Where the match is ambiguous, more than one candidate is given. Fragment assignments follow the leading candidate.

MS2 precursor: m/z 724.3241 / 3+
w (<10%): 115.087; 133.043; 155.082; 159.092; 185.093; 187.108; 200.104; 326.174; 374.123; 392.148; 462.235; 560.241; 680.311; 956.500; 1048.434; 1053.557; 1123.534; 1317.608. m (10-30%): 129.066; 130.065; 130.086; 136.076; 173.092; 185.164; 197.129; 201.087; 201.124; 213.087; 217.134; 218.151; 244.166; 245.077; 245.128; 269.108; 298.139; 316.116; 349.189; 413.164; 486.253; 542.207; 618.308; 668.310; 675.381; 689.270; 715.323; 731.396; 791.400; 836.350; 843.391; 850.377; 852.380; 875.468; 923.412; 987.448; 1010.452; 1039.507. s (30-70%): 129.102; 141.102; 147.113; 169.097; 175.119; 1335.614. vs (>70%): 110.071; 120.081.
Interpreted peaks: 147.113 -> y1; 218.151 -> y2; 349.189 -> y3; 486.253 -> y4; 715.323 -> y6; 852.380 -> y7; 923.412 -> y8; 1010.452 -> y9; 1123.534 -> y10; 1335.614 -> y12; 668.310 -> y12²⁺; 245.128 -> b2; 560.241 -> b5; 689.270 -> b6; 836.350 -> b7; 1048.434 -> b9; 129.102 -> y1-H2O; 130.086 -> y1-NH3; 201.124 -> y2-NH3; 1317.608 -> y12-H2O; 217.134 -> a2; 141.102 -> PA-CO internal; 169.097 -> PA internal; 173.092 -> AE-CO internal; 185.093 -> PD-CO internal; 201.087 -> AE internal; 213.087 -> PD internal; 245.077 -> ED internal; 269.108 -> HM internal; 298.139 -> PAE internal; 316.116 -> AED internal; 326.174 -> PDL internal; 374.123 -> EDE internal; 392.148 -> DEF internal; 542.207 -> PAEDE internal; 110.071 -> immonium H; 120.081 -> immonium F
Rank 1: FPAEDEFPDLSAHNN[Deamidated]HMAK
P(correct): 0.55
Next best: FPAEDEFPDLSAHN[Deamidated]NHMAK 0.40
The peaks do not settle the modification site.
Source protein: Creatine kinase B-type (CKB, P00567); Protein positions: 14-32; Protein's organism: Oryctolagus cuniculus; Measured neutral mass: 2169.950 Da

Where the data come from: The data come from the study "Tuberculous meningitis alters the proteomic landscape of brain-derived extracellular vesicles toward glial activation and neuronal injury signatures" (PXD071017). The specimen is from Oryctolagus cuniculus. Conditions of this sample: material: brain-derived extracellular vesicles. Digestion: trypsin. Instrument: Orbitrap Exploris 240.